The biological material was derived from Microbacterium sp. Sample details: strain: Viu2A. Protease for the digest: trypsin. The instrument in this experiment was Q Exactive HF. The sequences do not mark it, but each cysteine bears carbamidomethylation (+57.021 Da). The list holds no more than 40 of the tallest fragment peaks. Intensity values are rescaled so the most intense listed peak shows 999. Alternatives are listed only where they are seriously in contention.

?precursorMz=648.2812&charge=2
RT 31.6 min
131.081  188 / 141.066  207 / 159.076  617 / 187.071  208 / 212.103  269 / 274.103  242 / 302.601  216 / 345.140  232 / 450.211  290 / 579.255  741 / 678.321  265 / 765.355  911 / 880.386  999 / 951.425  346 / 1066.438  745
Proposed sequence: ASADADSVEGSMR [99%]
Modifications: none
Calculated monoisotopic mass: 1294.5459 Da
Share of listed intensity explained: 97%
Backbone bonds with an ion: 8 of 12
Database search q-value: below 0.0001
Protein: Guanylate kinase (gmk, A0AAJ5VEB2)
Protein positions: 48-60
Precursor neutral mass: 1294.548 Da
Residues the ladder does not order: A1-S2, G10-R13
Peak annotations: 880.386 y8+, 765.355 y7+, 1066.438 y10+, 579.255 y5+, 159.076 b2+, 951.425 y9+, 450.211 y4+, 212.103 b3-H2O+, 678.321 y6+, 274.103 internal SAD, 345.140 b4+, 187.071 internal AD, 141.066 b2-H2O+, 131.081 a2+